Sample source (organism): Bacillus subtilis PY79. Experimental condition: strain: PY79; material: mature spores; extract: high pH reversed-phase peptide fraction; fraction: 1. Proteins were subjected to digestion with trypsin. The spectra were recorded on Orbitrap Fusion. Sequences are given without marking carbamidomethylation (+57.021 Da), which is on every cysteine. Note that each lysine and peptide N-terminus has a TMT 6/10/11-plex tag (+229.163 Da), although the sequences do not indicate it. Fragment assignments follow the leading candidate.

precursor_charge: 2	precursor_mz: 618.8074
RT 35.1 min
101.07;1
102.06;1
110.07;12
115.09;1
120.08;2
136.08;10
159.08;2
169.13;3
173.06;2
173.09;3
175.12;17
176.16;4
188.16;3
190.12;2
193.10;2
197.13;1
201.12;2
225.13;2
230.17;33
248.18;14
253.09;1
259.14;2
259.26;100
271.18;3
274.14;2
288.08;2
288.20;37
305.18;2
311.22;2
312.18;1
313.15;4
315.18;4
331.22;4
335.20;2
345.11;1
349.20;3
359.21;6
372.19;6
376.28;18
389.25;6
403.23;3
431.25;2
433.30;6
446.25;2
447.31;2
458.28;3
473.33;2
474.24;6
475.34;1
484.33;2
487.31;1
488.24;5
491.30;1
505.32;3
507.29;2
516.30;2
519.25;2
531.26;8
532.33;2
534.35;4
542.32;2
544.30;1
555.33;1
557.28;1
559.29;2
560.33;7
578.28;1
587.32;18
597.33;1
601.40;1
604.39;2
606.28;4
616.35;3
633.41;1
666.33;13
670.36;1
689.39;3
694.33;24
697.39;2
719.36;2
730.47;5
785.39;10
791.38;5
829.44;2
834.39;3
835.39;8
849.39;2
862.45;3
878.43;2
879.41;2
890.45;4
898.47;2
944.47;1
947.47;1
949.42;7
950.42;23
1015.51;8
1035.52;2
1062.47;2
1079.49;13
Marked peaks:
y1+: 175.12
y2+: 288.20
y3+: 403.23
b1+: 359.21
b2+: 519.25
b3+: 606.28
b4+: 719.36
b5+: 834.39
b6+: 949.42
y2-NH3+: 271.18
a1+: 331.22
a3+: 578.28
Imm-E: 102.06
tag ion: 230.17
Best candidate: ECSLDDIR - 99%
Error: -1.3 ppm
From protein: Galactokinase (galK, P39574)
Location: 77-84
Precursor neutral mass: 1235.600 Da